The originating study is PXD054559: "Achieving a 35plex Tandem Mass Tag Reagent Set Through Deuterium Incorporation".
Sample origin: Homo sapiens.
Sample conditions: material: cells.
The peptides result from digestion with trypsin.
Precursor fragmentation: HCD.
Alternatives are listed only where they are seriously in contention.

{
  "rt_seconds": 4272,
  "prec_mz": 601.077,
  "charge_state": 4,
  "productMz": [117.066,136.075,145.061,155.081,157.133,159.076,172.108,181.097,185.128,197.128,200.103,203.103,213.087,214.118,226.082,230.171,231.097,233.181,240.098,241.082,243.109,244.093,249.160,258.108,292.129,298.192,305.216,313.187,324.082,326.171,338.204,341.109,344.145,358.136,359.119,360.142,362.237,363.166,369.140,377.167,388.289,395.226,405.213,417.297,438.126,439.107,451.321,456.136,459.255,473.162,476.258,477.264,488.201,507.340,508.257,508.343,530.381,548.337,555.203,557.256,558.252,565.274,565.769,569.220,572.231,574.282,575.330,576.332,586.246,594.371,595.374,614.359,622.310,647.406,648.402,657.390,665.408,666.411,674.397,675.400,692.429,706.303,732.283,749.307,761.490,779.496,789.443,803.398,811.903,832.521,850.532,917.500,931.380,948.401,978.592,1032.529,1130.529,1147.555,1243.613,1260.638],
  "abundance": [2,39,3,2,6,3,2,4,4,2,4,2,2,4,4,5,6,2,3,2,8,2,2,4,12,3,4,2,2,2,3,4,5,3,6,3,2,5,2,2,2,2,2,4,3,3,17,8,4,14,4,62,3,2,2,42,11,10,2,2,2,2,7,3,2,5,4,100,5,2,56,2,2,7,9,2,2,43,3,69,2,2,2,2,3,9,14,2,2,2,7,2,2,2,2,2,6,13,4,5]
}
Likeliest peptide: (+304.21)-GDVVNQDDLYQALASGK(+304.21) (prob. 99%)
Monoisotopic mass: 2400.2782 Da
Intensity explained: 80%
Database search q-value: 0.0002
Source protein: Glyoxylate reductase/hydroxypyruvate reductase (GRHPR, Q9UBQ7)
Taxon: Homo sapiens
Stretches of unproven order: none
Fragment annotation:
576.332 b3
675.400 b4
477.264 b2
595.374 y3
666.411 y4
508.343 y2
136.075 Imm-Y
451.321 y1
789.443 b5
473.162 int NQDD
1147.555 b8
292.129 int YQ
548.337 a3
648.402 y4-18
779.496 y5
243.109 int NQ
647.406 a4
850.532 y6
1130.529 b8-17
359.119 int QDD
157.133 int AL-28
363.166 int YQA
1260.638 b9
344.145 int DDL
185.128 int AL
459.255 b2-18
305.216 intact tag
200.103 int QA
1243.613 b9-17
214.118 int VN
159.076 int AS
761.490 y5-18
145.061 int SG
298.192 y3^2
358.136 int NQD
832.521 y6-18
244.093 int QD
917.500 b6
362.237 b1
172.108 int QA-28
1032.529 b7
117.066 int SG-28
657.390 b4-18
313.187 int VVN
405.213 int LYQ
978.592 y7